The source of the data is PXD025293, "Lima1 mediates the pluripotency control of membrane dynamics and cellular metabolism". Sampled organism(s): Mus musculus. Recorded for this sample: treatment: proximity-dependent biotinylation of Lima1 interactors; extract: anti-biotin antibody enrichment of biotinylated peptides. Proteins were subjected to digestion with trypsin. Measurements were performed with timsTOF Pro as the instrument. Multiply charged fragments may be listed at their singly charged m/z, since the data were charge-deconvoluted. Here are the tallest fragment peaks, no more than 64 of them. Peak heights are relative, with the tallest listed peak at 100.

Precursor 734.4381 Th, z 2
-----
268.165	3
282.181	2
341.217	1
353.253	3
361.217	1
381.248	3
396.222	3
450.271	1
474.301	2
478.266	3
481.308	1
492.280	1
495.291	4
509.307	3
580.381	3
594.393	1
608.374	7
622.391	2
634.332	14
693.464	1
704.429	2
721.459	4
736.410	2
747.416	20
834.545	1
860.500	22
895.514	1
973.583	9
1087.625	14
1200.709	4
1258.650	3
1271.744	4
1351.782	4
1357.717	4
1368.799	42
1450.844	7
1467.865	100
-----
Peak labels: 268.165 b_3+, 282.181 int. PAL, 341.217 int. LNL, 353.253 a_4+, 361.217 y_3+, 381.248 b_4+, 396.222 int. PALN, 474.301 y_4+, 478.266 b_5-NH3+, 495.291 b_5+, 509.307 int. PALNL, 580.381 a_6+, 608.374 b_6+, 622.391 int. PALNLL, 634.332 y_5+, 693.464 a_7+, 704.429 b_7-NH3+, 721.459 b_7+, 747.416 y_6+, 834.545 b_8+, 860.500 y_7+, 973.583 y_8+, 1087.625 y_9+, 1200.709 y_10+, 1271.744 y_11+, 1351.782 y_12-NH3+, 1368.799 y_12+, 1467.865 parent+
Call: VPALNLLIC[+57.0215]LVSR [99%]
Modifications: carbamidomethylation on C9
Matched intensity: 93%
Species: Mus musculus
Neutral mass: 1466.862 Da